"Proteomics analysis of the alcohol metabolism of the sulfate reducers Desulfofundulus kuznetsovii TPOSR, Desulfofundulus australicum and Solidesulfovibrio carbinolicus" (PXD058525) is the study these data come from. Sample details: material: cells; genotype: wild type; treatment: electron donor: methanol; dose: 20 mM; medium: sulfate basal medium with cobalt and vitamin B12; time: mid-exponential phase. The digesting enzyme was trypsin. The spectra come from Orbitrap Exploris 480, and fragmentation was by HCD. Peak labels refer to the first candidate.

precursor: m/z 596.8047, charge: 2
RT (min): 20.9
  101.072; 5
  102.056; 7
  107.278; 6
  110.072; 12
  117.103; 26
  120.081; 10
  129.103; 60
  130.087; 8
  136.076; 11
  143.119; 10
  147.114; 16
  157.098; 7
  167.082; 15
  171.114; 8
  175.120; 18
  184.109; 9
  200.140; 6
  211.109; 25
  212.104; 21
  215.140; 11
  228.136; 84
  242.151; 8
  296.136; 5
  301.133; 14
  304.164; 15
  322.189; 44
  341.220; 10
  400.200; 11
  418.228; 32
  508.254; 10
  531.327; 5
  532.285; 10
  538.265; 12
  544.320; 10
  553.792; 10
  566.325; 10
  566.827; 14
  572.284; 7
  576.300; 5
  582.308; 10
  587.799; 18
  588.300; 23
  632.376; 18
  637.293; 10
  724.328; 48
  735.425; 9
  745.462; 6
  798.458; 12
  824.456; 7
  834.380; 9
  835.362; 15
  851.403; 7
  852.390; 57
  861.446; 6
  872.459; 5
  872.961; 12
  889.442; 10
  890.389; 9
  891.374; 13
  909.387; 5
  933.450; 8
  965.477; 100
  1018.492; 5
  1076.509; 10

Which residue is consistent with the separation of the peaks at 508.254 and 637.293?
The gap equals 129.039 and corresponds to glutamate (E), which has a residue mass of 129.043.

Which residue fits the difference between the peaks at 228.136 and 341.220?
The spacing comes out at 113.084. That corresponds to leucine or isoleucine (L/I), residue mass 113.084.

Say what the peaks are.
{"y1": 175.120, "y2": 322.189, "y4": 508.254, "y5": 637.293, "y6": 724.328, "y7": 852.390, "y8": 965.477, "b2": 228.136, "b3": 341.220, "b9": 1018.492, "y7-H2O": 834.380, "y7-NH3": 835.362, "y9-NH3": 1076.509, "y9-H2O++": 538.265, "b2-NH3": 211.109, "a2": 200.140, "p-H2O++": 587.799, "int QI": 242.151, "Imm-Q": 101.072, "Imm-E": 102.056, "Imm-F": 120.081, "p-H2O++ M+1": 588.300}

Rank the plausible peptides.
1. VQIQSEADFR (prob. 99%)

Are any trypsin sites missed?
Zero.